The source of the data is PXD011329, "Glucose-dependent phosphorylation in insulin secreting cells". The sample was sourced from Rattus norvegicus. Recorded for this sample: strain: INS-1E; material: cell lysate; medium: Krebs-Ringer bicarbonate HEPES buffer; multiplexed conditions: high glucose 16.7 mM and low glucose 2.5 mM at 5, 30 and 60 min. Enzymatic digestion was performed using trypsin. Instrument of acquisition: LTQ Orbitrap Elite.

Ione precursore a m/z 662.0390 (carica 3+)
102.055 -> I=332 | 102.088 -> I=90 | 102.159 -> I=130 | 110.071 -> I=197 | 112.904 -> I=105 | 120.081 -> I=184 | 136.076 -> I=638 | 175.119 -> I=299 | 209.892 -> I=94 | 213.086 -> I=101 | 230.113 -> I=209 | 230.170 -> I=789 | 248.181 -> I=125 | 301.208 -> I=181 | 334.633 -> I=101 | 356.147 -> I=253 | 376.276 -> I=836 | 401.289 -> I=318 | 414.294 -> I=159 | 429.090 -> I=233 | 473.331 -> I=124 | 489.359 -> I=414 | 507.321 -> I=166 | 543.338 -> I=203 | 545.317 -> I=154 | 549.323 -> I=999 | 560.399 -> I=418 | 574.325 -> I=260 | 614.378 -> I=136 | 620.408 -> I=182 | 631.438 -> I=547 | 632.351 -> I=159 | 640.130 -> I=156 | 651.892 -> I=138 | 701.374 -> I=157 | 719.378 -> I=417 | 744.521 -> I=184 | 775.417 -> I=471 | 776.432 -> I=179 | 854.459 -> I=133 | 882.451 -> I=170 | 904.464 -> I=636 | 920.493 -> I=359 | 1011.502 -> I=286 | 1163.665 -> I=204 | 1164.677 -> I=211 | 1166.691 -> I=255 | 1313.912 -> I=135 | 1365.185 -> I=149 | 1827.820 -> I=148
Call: (tmt)-DSISSYETQIAALK(tmt)
Probability correct: 0.99
Mods: a TMT 6/10/11-plex tag on the N-terminus and a TMT 6/10/11-plex tag on K14
Chemical formula: C82[13C]8H148N18[15N]2O29
Calculated monoisotopic mass: 1983.0930 Da
Matched intensity: 41%
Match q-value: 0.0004
Organism: Rattus norvegicus
Matched peaks: 376.276 y_1, 230.170 whole tag, 136.076 immonium Y, 631.438 y_4, 560.399 y_3, 719.378 b_5, 489.359 y_2, 102.055 immonium E, 1011.502 b_7, 744.521 y_5, 882.451 b_6, 632.351 b_4, 701.374 b_5-18, 545.317 b_3